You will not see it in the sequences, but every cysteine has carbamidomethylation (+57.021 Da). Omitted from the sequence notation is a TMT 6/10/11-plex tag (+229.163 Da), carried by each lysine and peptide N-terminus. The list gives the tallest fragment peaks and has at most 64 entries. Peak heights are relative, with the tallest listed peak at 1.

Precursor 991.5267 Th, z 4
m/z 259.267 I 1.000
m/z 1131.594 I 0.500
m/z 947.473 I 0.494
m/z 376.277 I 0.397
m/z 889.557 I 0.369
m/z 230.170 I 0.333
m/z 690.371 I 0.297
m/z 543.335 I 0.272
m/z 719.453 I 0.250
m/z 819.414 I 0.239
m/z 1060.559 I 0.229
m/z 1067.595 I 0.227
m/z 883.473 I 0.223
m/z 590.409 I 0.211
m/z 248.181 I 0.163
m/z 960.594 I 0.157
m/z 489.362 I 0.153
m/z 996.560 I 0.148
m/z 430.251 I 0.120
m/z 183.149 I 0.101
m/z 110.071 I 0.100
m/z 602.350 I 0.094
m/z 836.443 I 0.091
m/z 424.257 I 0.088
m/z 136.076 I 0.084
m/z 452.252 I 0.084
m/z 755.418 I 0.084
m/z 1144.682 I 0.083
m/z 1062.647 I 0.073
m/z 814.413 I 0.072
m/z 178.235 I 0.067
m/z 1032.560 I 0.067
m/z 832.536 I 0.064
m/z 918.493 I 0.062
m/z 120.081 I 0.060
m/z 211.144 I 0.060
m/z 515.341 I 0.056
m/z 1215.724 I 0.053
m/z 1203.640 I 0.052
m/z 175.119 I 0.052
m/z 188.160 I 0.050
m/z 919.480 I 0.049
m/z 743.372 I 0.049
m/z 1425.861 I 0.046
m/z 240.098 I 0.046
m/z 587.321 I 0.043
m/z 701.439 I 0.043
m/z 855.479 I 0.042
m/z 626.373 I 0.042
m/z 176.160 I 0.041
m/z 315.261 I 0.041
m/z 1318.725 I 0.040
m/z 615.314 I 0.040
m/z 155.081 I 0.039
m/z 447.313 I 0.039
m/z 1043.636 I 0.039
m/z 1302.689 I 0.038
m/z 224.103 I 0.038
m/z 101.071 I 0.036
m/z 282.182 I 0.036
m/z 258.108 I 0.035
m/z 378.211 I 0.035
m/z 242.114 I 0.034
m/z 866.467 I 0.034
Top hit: AEIM(ox)EQIAPSGPIYQAGTLSGNPLAM(ox)TAGLETLK
ID confidence: fairly high
Modifications: oxidation on M4 and oxidation on M26; Monoisotopic mass: 3962.0786 Da; Error: -0.2 ppm; Taxon: Bacillus subtilis; Measured neutral mass: 3962.078 Da
Annotated peaks: 376.277 [y1], 489.362 [y2], 590.409 [y3], 719.453 [y4], 832.536 [y5], 889.557 [y6], 960.594 [y7], 430.251 [b2], 543.335 [b3], 690.371 [b4], 819.414 [b5], 947.473 [b6], 1060.559 [b7], 1131.594 [b8], 701.439 [y4-H2O], 1043.636 [y8-H2O], 1144.682 [y9-CH4SO], 1215.724 [y10-CH4SO], 1425.861 [y12-CH4SO], 626.373 [b4-CH4SO], 755.418 [b5-CH4SO], 883.473 [b6-CH4SO], 996.560 [b7-CH4SO], 1067.595 [b8-CH4SO], 515.341 [a3], 919.480 [a6], 1032.560 [a7], 155.081 [int. GP], 183.149 [int. PI-CO], 211.144 [int. PI], 224.103 [int. PSG-H2O], 240.098 [int. EQ-H2O], 242.114 [int. PSG], 258.108 [int. EQ], 282.182 [int. IAP], 452.252 [int. PSGPI], 615.314 [int. PSGPIY], 101.071 [Imm-Q], 136.076 [Imm-Y], 230.170 [whole tag]

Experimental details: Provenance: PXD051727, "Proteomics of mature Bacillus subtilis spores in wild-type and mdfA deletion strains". The sample under study is from Bacillus subtilis PY79. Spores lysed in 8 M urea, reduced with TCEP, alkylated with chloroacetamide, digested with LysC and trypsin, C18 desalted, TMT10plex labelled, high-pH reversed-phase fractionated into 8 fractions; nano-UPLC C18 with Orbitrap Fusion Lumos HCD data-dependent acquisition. Recorded for this sample: strain: PY79; material: mature spores; extract: high pH reversed-phase peptide fraction; fraction: 5. Proteins were subjected to digestion with trypsin.